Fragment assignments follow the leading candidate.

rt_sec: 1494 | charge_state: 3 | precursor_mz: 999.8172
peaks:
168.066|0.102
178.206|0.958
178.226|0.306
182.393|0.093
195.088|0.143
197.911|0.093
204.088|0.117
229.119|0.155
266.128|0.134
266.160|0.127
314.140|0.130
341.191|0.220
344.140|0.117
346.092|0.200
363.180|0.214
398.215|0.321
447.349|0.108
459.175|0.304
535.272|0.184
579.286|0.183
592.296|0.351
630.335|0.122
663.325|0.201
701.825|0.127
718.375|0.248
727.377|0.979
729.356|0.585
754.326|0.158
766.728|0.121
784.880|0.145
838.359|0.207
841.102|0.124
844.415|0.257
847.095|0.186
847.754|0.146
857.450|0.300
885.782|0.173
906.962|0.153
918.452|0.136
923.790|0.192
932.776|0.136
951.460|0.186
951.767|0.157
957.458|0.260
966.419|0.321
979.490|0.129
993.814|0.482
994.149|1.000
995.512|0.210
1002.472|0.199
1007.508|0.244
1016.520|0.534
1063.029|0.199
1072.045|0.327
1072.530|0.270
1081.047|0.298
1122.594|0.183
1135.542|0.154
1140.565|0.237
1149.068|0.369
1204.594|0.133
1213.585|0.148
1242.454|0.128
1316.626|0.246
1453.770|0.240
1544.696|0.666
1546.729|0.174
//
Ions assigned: y3 +HGK = 341.191; y4 +G = 398.215; y5 +H = 535.272; y6 +G = 592.296; y7 +H = 729.356; y8 +K = 857.450; y10 +KH = 1122.594; y11++ +H = 630.335; y13++ +HG = 727.377; y14++ +D = 784.880; y19++ = 1016.520; y21++ +HQ = 1149.068; y22++ +E = 1213.585; b2 +LD = 229.119; b3 +D = 344.140; b4 +D = 459.175; b7 +LEH = 838.359; b8 +Q = 966.419; b14 = 1544.696; b18++ = 1002.472; y18-NH3++ = 979.490; y19-H2O++ = 1007.508; y20-NH3++ = 1072.045; y21-NH3++ = 1140.565; y22-H2O++ = 1204.594; parent-H2O+++ = 993.814; parent-NH3+++ = 994.149; int. GH = 195.088; int. HK = 266.160
Best hit: LDDDLEHQGGHVLDHGHKHKHGHGHGK (prob. 99%)
Elemental formula: C127H189N47O39
Error: +1.6 ppm
Intensity explained: 55%
Bond coverage: 18 of 26
Protein: Cystatin kininogen-type domain-containing protein (KNG1, G7MK69)
Residues the ladder does not order: L1-D2, G9-L13, H15-G16, H25-K27

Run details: Species: Macaca mulatta. Sample conditions: material: depleted plasma; health: cortical injury of primary motor cortex; time: 14 days after injury (before second infusion). The peptides come from proteins digested with trypsin. The measurements used Orbitrap Fusion Lumos as the mass spectrometer and HCD for fragmentation.